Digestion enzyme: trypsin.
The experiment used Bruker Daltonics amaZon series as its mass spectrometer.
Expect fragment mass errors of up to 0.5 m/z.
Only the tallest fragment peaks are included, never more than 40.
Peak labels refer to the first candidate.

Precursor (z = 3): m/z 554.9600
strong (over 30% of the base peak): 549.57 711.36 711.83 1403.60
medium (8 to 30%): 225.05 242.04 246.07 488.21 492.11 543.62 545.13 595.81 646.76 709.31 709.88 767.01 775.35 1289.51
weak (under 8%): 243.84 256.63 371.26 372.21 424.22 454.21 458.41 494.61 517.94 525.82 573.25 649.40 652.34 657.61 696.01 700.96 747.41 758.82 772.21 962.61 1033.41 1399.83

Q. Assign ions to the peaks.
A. 225.05: b2-NH3 | 242.04: b2 | 246.07: y2 | 371.26: b3 | 573.25: y10^2 | 646.76: y11^2 | 709.31: b12^2 | 711.36: y12^2 | 758.82: b13^2 | 775.35: y13^2

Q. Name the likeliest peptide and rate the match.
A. IQEFKDEQGNIDVK, 99%

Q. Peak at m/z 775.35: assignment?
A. At m/z 775.35 the ion is y13^2, which denotes the last 13 residues (QEFKDEQGNIDVK), charge 2+.